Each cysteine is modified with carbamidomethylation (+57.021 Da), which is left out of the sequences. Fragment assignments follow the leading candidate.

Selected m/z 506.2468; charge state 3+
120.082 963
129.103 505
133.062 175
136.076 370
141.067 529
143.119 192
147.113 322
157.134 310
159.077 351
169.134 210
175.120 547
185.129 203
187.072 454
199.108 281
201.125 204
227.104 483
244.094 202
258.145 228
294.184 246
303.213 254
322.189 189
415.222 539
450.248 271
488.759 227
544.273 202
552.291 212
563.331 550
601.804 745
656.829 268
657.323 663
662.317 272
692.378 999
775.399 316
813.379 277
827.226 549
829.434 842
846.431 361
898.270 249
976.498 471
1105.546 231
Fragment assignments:
692.378 y5
120.082 imm(F)
829.434 y6
601.804 y9 2+
657.323 y10-NH3 2+
563.331 y4
175.120 y1
415.222 y6 2+
227.104 internal PE
976.498 y7
187.072 b2
159.077 a2
199.108 internal PE-CO
450.248 y3
656.829 y10-H2O 2+
1105.546 y8
488.759 y7 2+
544.273 y8-H2O 2+
244.094 internal DQ
322.189 y2
Potential peptides:
  ADQPEFHELQFR, 0.99
Chemical formula: C68H97N19O21
Theoretical neutral mass: 1515.7106 Da
Mass error: +5.2 ppm
Matched intensity: 61%
Precursor neutral mass: 1515.719 Da
Residues the ladder does not order: A1-D2

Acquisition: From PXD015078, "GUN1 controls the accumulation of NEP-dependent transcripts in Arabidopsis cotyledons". organism=Arabidopsis thaliana. Recorded for this sample: strain: Col-0; genotype: wild type; material: seedlings (cotyledons); treatment: lincomycin; time: 6 days after sowing; extract: soluble protein fraction. Digestion protease: trypsin. The peptides were measured on Q Exactive.